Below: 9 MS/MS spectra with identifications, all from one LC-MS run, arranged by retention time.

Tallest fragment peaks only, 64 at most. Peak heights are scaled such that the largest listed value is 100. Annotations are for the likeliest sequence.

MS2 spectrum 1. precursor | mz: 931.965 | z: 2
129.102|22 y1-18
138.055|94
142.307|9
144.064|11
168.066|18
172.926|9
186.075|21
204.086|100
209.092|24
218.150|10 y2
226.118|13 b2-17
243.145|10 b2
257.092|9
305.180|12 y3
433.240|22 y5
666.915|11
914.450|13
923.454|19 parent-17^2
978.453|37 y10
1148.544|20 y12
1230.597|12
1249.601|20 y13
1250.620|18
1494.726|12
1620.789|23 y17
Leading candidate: NKGTNVTGITSQNDGASAK, probability 0.90

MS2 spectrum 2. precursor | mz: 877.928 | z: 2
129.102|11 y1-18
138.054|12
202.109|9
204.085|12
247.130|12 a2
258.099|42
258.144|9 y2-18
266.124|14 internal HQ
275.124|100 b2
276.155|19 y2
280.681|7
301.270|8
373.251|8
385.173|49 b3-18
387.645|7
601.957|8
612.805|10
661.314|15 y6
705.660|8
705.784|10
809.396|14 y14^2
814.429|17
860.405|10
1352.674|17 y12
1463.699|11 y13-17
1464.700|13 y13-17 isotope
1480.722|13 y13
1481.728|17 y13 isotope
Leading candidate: HHQTYVTNLNAAEEK, probability 0.90

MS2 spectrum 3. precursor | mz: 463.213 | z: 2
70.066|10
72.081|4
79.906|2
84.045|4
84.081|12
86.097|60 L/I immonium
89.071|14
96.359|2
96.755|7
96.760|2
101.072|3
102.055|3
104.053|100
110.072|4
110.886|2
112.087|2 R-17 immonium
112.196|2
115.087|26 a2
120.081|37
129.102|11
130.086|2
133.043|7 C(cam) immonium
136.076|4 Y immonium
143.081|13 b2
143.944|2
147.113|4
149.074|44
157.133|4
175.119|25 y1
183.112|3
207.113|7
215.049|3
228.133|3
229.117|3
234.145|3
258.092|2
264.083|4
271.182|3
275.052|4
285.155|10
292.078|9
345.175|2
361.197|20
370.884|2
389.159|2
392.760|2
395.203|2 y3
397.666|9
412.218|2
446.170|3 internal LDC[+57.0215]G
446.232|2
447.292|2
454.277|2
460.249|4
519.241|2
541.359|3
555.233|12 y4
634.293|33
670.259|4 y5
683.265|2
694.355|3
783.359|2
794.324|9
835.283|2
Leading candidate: AALDC[+57.0215]GYR, probability 0.99

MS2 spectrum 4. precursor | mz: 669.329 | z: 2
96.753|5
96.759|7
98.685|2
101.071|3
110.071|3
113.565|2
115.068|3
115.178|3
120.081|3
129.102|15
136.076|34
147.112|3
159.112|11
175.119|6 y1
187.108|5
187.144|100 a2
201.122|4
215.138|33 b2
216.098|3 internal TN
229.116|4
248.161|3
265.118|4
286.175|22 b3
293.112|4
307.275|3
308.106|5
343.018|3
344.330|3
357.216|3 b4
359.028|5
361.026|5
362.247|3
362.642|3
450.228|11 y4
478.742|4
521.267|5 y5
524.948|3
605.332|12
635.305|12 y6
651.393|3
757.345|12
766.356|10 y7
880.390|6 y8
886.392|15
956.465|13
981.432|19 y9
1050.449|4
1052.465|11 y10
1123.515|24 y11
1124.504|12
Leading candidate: TIAATNMNATSSR, probability 0.99

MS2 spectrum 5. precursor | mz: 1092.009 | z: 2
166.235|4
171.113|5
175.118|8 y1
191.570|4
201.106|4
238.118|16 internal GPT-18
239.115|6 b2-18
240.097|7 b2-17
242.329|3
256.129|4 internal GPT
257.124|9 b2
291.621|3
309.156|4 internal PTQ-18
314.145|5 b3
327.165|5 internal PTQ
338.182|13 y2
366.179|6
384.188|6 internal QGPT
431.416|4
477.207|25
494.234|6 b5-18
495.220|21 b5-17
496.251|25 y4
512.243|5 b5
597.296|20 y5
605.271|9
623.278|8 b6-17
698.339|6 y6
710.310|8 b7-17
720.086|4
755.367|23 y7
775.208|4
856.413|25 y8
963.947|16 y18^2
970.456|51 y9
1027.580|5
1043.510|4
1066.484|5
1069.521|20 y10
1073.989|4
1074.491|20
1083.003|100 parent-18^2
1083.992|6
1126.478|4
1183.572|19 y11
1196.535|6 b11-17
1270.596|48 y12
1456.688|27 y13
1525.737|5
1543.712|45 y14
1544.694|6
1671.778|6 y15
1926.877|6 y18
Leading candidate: QQGPTQSWSNVNTGTTGTYR, probability 0.99

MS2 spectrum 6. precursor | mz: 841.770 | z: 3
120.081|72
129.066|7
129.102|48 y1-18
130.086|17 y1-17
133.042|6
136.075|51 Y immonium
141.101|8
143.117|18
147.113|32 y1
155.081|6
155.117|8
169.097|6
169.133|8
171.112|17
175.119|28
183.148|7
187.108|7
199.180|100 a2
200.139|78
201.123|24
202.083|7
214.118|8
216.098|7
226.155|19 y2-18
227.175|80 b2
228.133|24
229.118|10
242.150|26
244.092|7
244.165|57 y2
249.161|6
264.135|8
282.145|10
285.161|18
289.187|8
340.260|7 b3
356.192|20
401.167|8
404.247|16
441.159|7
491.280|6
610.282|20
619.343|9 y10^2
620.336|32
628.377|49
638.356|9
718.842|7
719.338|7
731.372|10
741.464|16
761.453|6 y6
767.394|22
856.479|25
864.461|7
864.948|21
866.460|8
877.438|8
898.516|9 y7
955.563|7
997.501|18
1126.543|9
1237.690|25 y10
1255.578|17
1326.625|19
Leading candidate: ILIQTNEETDEPELHYLQLPK, probability 0.90

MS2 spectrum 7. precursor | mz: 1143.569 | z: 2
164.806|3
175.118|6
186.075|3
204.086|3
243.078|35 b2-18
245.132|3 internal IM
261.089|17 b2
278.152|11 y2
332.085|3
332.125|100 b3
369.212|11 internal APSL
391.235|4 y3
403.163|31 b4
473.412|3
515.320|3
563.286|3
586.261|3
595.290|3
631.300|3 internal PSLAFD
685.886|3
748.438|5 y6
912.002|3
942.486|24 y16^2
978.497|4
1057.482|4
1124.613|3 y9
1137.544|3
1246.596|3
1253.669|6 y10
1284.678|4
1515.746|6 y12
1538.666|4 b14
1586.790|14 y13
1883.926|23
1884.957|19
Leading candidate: [+42.0106]-SMAAPSLAFDEYGRPFIIMK, probability 0.99

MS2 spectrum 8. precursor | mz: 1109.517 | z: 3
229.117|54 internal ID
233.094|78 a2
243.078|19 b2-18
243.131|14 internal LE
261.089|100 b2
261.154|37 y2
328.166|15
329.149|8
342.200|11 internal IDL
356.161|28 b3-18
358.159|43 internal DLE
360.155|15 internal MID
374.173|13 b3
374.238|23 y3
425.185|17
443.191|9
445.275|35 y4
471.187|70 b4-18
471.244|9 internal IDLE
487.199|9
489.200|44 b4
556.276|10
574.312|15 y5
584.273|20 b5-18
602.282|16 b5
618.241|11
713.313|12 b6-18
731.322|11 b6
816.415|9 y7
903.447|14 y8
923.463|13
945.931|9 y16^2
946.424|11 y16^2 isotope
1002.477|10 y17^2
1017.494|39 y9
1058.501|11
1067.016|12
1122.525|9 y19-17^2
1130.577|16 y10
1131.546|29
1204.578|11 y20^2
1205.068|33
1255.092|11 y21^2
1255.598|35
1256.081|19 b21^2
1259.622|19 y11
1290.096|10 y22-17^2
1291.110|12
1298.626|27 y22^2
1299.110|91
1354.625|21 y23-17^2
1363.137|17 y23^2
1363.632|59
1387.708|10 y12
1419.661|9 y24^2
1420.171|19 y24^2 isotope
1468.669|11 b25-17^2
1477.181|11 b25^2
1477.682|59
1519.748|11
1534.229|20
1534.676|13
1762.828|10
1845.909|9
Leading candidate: EMIDLESTFEQLENEMKEINSNQEALNK, probability 0.99

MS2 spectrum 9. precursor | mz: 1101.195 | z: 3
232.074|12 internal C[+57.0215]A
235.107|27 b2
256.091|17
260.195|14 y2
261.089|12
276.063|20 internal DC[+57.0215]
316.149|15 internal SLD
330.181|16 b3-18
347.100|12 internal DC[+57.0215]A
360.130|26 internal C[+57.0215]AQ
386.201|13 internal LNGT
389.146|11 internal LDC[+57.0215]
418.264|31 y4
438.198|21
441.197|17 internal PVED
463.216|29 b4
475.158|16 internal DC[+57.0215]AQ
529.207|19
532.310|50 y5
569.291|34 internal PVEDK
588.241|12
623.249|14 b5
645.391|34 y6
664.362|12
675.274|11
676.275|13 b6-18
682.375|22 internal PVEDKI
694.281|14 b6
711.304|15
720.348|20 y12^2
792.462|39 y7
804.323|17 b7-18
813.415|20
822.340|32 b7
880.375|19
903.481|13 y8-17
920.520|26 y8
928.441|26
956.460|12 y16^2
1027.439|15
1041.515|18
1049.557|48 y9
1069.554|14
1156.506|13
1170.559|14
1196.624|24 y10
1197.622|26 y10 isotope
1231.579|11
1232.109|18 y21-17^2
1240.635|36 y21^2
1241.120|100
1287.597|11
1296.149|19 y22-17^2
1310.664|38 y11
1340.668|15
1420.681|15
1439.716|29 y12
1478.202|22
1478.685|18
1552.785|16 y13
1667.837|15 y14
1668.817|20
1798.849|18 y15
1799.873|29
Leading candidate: FSLDC[+57.0215]AQPVEDKIMDIENFEQFLNGTIK, probability 0.99

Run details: Source species: Trichoplax sp. H2. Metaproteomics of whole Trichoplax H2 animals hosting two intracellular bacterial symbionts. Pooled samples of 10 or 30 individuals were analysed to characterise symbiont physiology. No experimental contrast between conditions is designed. Peptides were generated by digestion with trypsin. The measurements used Q Exactive as the mass spectrometer and HCD for fragmentation.